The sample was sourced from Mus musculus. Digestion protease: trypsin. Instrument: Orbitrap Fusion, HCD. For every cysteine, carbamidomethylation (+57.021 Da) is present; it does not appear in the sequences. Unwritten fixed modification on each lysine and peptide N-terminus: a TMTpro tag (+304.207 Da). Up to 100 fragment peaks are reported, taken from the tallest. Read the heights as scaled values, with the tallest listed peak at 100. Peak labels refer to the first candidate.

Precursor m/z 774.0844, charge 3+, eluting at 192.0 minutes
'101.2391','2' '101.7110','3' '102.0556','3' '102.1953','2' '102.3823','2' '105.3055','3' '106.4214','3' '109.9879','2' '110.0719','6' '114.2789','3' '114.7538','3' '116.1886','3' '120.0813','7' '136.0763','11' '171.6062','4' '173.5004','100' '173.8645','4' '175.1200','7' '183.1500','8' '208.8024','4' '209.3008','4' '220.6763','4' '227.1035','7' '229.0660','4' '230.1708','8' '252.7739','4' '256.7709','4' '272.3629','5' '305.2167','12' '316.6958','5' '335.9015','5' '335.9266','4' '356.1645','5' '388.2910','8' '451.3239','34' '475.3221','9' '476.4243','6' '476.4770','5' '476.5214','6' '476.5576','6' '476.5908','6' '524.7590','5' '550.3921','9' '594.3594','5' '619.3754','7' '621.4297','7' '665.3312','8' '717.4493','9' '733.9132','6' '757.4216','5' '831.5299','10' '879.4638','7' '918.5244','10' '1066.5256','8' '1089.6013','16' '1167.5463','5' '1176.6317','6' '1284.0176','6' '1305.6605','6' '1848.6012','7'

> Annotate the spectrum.
102.0556: immonium E, 136.0763: immonium Y, 175.1200: y1, 305.2167: intact tag, 475.3221: b2, 665.3312: y5, 717.4493: b4, 879.4638: y7, 918.5244: b6, 1089.6013: y9, 1176.6317: y10, 1305.6605: y11

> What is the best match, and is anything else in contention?
AVLESNPESPITITEPYR (99%)

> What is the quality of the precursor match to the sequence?
m/z (calc) = 774.0834; error = +1.3 ppm.